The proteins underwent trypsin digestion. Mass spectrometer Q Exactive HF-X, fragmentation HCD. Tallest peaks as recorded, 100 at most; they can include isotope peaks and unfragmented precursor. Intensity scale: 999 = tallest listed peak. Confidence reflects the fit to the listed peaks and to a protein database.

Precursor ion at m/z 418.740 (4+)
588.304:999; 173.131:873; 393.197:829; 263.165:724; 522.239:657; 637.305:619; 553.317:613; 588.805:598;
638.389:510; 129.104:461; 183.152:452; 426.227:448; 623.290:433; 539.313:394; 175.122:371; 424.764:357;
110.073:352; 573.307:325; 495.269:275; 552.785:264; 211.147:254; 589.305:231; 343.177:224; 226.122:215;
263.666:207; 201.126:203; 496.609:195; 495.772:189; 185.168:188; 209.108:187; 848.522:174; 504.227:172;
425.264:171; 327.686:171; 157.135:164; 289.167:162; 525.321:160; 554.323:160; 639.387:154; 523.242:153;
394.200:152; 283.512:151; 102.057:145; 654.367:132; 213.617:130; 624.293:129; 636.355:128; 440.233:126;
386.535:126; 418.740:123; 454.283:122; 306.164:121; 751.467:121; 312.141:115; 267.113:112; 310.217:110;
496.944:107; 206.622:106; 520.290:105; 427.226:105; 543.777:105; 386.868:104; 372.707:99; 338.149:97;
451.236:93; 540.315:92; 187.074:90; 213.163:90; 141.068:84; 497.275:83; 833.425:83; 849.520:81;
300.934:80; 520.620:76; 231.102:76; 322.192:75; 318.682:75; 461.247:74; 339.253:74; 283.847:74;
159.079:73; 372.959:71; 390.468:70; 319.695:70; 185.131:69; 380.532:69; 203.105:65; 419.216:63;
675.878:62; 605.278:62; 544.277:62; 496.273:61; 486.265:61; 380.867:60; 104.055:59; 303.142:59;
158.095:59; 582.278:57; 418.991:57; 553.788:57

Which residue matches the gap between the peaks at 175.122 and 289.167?
Observed difference: 114.045. Matching residue: asparagine (N). Residue mass: 114.043.

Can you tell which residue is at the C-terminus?
The residue is arginine (R).

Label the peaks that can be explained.
102.057: immonium E
104.055: immonium M
110.073: immonium H
157.135: a(2)
158.095: y(1)-NH3
175.122: y(1)
185.131: b(2)
213.617: y(3)^2+
226.122: b(4)^2+
283.512: y(7)^3+
283.847: y(7)^3+ 13C
289.167: y(2)
310.217: int(PIV)
319.695: y(5)^2+
322.192: b(3)
338.149: int(AHE)
372.707: y(12)^4+
372.959: y(12)^4+ 13C
390.468: y(13)^4+
418.740: precursor^4+
418.991: precursor^4+ 13C
424.764: y(7)^2+
425.264: y(7)^2+ 13C
426.227: y(3)
427.226: y(3) 13C
451.236: b(4)
496.609: y(12)^3+
496.944: y(12)^3+ 13C
497.275: y(12)^3+ 13C2
520.290: y(13)^3+
520.620: y(13)^3+ 13C
539.313: y(4)
540.315: y(4) 13C
582.278: b(5)
638.389: y(5)
639.387: y(5) 13C
675.878: y(11)^2+
751.467: y(6)
848.522: y(7)
849.520: y(7) 13C

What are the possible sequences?
LAHEMNKPIVIHNR (prob. 99%)